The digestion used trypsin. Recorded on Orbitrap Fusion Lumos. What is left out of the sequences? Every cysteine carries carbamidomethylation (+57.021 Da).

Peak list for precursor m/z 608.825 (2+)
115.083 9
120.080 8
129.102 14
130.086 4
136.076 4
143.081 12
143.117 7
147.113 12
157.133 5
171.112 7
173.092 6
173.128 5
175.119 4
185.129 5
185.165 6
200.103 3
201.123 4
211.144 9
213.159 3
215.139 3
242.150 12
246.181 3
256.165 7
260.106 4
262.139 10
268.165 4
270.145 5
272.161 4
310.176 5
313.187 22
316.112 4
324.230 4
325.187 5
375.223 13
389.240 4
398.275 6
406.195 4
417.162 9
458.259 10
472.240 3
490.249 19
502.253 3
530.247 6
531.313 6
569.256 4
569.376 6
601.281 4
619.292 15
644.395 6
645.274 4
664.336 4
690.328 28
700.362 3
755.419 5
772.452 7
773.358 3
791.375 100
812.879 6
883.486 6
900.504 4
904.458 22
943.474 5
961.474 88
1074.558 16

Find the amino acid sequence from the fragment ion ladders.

Precursor m/z 608.825 at 2+ works out to 1215.635 Da neutral mass.

y ladder from the C-terminus, baseline water + proton = 19.018:
y1 147.113: +128.095 = K
y2 262.139: +115.026 = D
y3 375.223: +113.084 = L/I
y4 490.249: +115.026 = D
y5 619.292: +129.043 = E
y6 690.328: +71.036 = A
y7 791.375: +101.047 = T
y8 904.458: +113.083 = L/I
y9 961.474: +57.016 = G
y10 1074.558: +113.084 = L/I
Step from the final y ion to the whole peptide (MH+): 142.08 = tentatively A + A

Stepping through the b ions from the N-terminus, beginning from a proton (1.007):
b2 143.081: +142.074 = tentatively A + A
b3 256.165: +113.084 = L/I
b4 313.187: +57.022 = G

Reading, N- to C-terminus: <gap 142.074>LGLTAEDLDK (unresolved stretches are given as masses). Any L could be I.

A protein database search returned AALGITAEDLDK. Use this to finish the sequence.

The gap of 142.074 is AA, calculated 142.074.
Peptide mass: 1215.635 Da (calculated).

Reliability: 99%
Ions assigned: 129.102 y1-H2O, 130.086 y1-NH3, 143.081 b2, 143.117 LG-CO internal, 147.113 y1, 157.133 AL-CO internal, 171.112 LG internal, 173.092 TA internal, 185.129 AL internal, 215.139 IT internal, 242.150 ALG internal, 256.165 b3, 262.139 y2, 272.161 GIT internal, 313.187 b4, 316.112 AED internal, 375.223 y3, 417.162 TAED internal, 472.240 y4-H2O, 490.249 y4, 601.281 y5-H2O, 619.292 y5, 690.328 y6, 773.358 y7-H2O, 791.375 y7, 904.458 y8, 943.474 y9-H2O, 961.474 y9, 1074.558 y10